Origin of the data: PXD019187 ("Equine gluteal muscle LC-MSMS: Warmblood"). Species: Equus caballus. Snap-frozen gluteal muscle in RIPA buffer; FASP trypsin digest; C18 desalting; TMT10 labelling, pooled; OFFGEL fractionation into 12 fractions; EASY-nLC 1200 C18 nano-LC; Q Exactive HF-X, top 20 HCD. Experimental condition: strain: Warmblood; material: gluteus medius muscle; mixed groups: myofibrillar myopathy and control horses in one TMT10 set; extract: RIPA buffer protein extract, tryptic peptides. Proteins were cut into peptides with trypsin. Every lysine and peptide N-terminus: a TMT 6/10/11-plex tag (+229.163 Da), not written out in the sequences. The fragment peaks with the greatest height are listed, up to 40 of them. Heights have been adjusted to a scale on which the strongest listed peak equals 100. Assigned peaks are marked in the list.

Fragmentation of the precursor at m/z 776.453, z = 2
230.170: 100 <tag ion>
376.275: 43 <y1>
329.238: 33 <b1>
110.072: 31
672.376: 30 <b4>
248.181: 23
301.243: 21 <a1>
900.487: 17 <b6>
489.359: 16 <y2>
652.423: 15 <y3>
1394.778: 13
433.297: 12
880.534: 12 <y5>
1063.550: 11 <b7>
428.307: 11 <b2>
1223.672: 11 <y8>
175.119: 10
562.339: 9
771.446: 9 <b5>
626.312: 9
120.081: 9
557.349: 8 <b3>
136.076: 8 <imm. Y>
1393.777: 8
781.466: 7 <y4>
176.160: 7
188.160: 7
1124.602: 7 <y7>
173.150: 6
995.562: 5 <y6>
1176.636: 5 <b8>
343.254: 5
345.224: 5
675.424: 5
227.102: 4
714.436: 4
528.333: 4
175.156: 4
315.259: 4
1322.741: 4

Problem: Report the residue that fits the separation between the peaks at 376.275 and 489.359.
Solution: The match is leucine or isoleucine (L/I): gap 113.084, residue mass 113.084.

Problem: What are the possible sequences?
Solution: VVEDVEYLK [confident, 99%]

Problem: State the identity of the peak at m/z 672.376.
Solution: The annotation at m/z 672.376 is b4, which stands for the first 4 residues (VVED), charge 1+.